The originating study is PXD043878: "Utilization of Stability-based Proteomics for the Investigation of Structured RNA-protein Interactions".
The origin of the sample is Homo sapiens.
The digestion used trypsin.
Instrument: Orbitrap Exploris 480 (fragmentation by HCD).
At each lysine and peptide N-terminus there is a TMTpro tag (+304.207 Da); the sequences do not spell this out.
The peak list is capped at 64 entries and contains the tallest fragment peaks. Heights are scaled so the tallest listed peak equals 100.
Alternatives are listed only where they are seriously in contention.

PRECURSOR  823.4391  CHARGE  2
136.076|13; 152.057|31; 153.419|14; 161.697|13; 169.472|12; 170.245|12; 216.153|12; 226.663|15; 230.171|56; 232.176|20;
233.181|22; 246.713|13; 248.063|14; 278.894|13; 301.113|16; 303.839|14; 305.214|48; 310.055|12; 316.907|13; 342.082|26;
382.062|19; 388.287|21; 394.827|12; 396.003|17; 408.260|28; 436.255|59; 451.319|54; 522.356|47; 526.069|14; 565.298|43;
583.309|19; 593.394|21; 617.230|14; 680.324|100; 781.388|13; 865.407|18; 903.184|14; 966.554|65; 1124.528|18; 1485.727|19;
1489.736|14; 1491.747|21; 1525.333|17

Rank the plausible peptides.
MEN(deam)GQSTAAK
Reliability: 99%

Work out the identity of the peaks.
b3 at 680.324, y7 at 966.554, b1 at 436.255, y1 at 451.319, tag ion at 305.214, y2 at 522.356, b2 at 565.298, a1 at 408.260, y3 at 593.394, b5 at 865.407, b8 at 1124.528, internal N(deam)GQ at 301.113

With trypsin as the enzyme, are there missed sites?
None present.

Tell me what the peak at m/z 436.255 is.
You are looking at b1 at m/z 436.255, which corresponds to the first residue (M), charge 1+.

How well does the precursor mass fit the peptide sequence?
A theoretical m/z of 823.4392 puts the error at -0.1 ppm.

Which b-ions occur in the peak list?
b1, b2, b3, b5 and b8.